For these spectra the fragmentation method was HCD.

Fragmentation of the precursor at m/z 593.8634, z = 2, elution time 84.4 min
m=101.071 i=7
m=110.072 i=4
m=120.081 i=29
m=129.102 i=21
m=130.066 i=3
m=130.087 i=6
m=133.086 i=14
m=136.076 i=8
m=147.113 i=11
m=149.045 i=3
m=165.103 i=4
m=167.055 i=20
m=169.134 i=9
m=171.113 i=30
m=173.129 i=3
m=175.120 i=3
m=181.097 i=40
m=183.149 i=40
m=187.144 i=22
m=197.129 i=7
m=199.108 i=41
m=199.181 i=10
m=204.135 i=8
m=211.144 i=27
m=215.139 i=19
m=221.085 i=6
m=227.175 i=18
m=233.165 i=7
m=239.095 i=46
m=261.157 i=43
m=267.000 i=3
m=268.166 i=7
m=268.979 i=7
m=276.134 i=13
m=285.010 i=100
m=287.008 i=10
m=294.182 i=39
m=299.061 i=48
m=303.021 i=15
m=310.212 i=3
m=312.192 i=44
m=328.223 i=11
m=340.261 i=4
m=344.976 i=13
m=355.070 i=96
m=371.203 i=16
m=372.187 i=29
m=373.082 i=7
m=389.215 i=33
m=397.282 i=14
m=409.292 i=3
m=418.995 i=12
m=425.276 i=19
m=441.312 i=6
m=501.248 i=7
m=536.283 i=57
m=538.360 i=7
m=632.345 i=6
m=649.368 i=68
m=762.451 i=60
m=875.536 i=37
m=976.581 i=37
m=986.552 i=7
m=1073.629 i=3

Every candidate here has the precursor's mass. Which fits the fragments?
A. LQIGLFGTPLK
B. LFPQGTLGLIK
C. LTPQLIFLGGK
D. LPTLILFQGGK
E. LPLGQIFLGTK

D, peptide LPTLILFQGGK.

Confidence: 99%
Fragment ions: y1 = 147.113 | y2 = 204.135 | y3 = 261.157 | y4 = 389.215 | y5 = 536.283 | y6 = 649.368 | y7 = 762.451 | y8 = 875.536 | y9 = 976.581 | y10 = 1073.629 | b2 = 211.144 | b3 = 312.192 | b4 = 425.276 | b5 = 538.360 | y1-H2O = 129.102 | y1-NH3 = 130.087 | y4-H2O = 371.203 | y4-NH3 = 372.187 | y6-NH3 = 632.345 | b3-H2O = 294.182 | a2 = 183.149 | a4 = 397.282 | int PT-CO = 171.113 | int PT-H2O = 181.097 | int TL-CO = 187.144 | int TL-H2O = 197.129 | int PT = 199.108 | int LI-CO = 199.181 | int TL = 215.139 | int LI = 227.175 | int FQ = 276.134 | int TLI-H2O = 310.212 | int TLI = 328.223 | int LIL = 340.261 | imm Q = 101.071 | imm F = 120.081